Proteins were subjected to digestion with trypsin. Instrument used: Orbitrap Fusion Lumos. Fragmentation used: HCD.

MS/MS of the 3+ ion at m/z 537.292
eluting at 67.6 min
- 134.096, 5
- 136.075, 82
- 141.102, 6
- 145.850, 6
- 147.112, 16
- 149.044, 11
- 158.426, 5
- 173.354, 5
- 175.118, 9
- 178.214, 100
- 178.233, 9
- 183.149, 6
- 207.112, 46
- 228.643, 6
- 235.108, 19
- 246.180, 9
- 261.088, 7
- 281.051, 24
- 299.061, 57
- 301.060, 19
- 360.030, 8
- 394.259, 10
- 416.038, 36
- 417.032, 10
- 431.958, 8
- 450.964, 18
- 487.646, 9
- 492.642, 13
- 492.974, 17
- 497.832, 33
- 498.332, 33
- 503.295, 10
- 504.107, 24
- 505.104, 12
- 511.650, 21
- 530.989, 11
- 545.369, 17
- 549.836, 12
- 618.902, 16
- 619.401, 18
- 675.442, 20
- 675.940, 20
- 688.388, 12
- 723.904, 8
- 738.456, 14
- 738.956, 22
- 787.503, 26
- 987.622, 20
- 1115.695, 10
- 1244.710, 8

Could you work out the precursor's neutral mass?
Subtract 1.00728 from the m/z and multiply the result by 3: 1608.854 Da.

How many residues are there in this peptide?
Peptide length = 13 residues.

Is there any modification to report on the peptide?
Yes (a diglycine remnant of ubiquitin on K8).

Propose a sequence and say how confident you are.
YAMEQSIK[GG]SVLVK - 99%

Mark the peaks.
immonium Y = 136.075; y1 = 147.112; a2 = 207.112; b2 = 235.108; y2 = 246.180; y6(2+) = 394.259; y5 = 545.369; y9-17(2+) = 549.836; y11(2+) = 688.388; y12(2+) = 723.904; y6 = 787.503; y8 = 987.622; y9 = 1115.695; y10 = 1244.710

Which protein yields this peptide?
Poly(U)-binding-splicing factor PUF60 (PUF60, Q9UHX1), residues 73 to 85.

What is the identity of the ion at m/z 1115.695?
You are looking at y9 at m/z 1115.695, which corresponds to the last 9 residues (QSIKSVLVK), charge 1+.

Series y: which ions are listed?
y1, y2, y5, y6, y8, y9, y10, y11 and y12.

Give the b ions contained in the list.
b2.